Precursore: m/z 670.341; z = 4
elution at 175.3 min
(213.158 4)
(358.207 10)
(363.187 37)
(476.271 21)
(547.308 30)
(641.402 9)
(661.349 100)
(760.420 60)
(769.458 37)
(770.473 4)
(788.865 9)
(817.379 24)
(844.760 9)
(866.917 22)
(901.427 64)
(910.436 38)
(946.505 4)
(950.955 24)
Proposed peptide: FDDNSYKVSGGLHGVGVSVVNALSEK
Confidence: 90%
Modifications: none
Explained intensity: 87%
Bond coverage: 10 of 25
Observed mass: 2677.335 Da
Order taken from the database: F1-V15, S24-E25
Explained peaks: 363.187 (y3 +SEK), 476.271 (y4 +L), 547.308 (y5 +A), 661.349 (y6 +N), 760.420 (y7 +V), 788.865 (b15^2+), 817.379 (b16^2+ +G), 866.917 (b17^2+ +V), 910.436 (b18^2+ +S), 844.760 (b25^3+), 901.427 (b18-18^2+), 950.955 (b19-18^2+)

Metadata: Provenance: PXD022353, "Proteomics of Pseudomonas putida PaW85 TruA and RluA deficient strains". The sample originates from Pseudomonas putida KT2440. Sample conditions: strain: PaW85 (KT2440 isogenic); material: whole cells; genotype: truA deletion; medium: M9 glucose + casamino acids; time: mid-log phase. Peptides were produced with trypsin as the protease. The mass spectrometer used for acquisition was LTQ Orbitrap XL.